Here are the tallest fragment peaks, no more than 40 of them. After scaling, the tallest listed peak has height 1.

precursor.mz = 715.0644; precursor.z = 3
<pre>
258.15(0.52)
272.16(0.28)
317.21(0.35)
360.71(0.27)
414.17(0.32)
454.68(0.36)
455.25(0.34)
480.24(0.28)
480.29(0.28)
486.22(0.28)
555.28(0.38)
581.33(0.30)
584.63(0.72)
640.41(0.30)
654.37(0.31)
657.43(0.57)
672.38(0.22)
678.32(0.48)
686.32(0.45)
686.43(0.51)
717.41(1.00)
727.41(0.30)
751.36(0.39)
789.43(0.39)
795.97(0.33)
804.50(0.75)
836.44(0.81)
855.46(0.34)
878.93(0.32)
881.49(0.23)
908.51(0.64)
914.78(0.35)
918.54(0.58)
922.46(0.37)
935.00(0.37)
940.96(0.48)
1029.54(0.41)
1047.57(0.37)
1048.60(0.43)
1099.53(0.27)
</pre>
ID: GIGTPEPIAFLENFNILGLK - high, 90%
Modified residues: none; Molecular formula: C101H159N23O28; Monoisotopic mass: 2142.1725 Da; Precursor mass error: -0.5 ppm; Explained intensity: 21%; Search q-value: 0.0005; Precursor neutral mass: 2142.171 Da
Peaks accounted for: {"272.16": "int. IGT", "555.28": "b(6)", "640.41": "y(6)-NH3", "654.37": "y(11)²⁺", "657.43": "y(6)", "804.50": "y(7)", "918.54": "y(8)", "1047.57": "y(9)"}

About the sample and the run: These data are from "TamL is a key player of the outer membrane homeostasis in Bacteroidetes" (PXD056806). The sample derives from Flavobacterium johnsoniae. Conditions of this sample: medium: CYE medium. The proteins had been digested by trypsin. The spectra were recorded on timsTOF Pro.